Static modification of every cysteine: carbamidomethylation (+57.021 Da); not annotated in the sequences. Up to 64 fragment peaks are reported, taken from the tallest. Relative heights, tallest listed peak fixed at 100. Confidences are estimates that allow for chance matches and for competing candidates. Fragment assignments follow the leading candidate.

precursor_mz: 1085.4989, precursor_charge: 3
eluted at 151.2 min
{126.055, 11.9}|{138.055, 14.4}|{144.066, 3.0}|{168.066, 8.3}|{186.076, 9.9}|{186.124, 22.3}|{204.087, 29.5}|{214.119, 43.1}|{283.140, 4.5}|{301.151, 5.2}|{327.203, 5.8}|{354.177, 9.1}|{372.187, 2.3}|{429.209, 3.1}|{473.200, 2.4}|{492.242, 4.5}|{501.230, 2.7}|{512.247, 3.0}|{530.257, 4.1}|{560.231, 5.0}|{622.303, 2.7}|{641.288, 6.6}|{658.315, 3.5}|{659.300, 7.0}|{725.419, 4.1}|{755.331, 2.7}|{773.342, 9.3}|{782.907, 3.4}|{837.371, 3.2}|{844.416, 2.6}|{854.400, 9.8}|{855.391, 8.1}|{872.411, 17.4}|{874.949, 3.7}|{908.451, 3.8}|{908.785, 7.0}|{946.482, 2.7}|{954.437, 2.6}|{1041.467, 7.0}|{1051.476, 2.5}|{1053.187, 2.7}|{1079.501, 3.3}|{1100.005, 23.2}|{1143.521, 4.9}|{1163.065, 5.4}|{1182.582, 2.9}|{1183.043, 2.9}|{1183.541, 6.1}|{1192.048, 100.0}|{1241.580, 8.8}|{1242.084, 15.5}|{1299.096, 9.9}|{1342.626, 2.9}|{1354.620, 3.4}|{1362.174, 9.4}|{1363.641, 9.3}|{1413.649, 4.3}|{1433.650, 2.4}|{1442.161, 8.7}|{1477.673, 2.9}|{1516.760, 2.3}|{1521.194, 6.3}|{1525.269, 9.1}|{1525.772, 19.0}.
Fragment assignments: 492.24 y(5); 954.44 y(9); 1041.47 y(10); 1051.48 y(19)^2; 1100.01 y(20)^2; 1143.52 y(21)^2; 1192.05 y(22)^2; 1241.58 y(23)^2; 1299.10 y(24)^2; 1413.65 y(26)^2; 1442.16 y(27)^2; 1477.67 y(28)^2; 1521.19 y(29)^2; 214.12 b(2); 301.15 b(3); 372.19 b(4); 429.21 b(5); 530.26 b(6); 658.32 b(7); 773.34 b(8); 872.41 b(9); 1183.04 y(22)-H2O^2; 1183.54 y(22)-NH3^2; 1354.62 y(25)-NH3^2; 1433.65 y(27)-NH3^2; 283.14 b(3)-H2O; 354.18 b(4)-H2O; 512.25 b(6)-H2O; 641.29 b(7)-NH3; 755.33 b(8)-H2O; 854.40 b(9)-H2O; 855.39 b(9)-NH3; 186.12 a(2); 844.42 a(9); 1079.50 parent-H2O^3; 560.23 int PPSDY; 659.30 int PPSDYV; 1242.08 y(23)^2 13C
Leading candidate: NVSAGTQDVPSPPSDYVERVDSPMAYSSNGK
P(correct): 90%
Molecular formula: C137H212N38O52S
Monoisotopic mass: 3253.4834 Da
Error: -2.6 ppm
Backbone bonds with an ion: 14 of 30
Organism: Homo sapiens
Neutral mass: 3253.475 Da

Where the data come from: The sample originates from Homo sapiens. The study asks how loss of mitochondrial DNA affects the whole cell by comparing rho0 cells with their parental osteosarcoma line 143B.TK-. Proteome, phosphoproteome and ubiquitinome were quantified by SILAC with label-swap replicates, so each run holds a mix of both cell lines. Targeted metabolomics by MRM was done alongside. Sample details: material: cells; strain: 143B.TK- and its rho0 derivative (mixed); method: SILAC labelling, Q Exactive; silac mix: rho0 cells versus parental 143B.TK- cells. Proteolytic enzyme: trypsin. MS2 fragmentation method: HCD.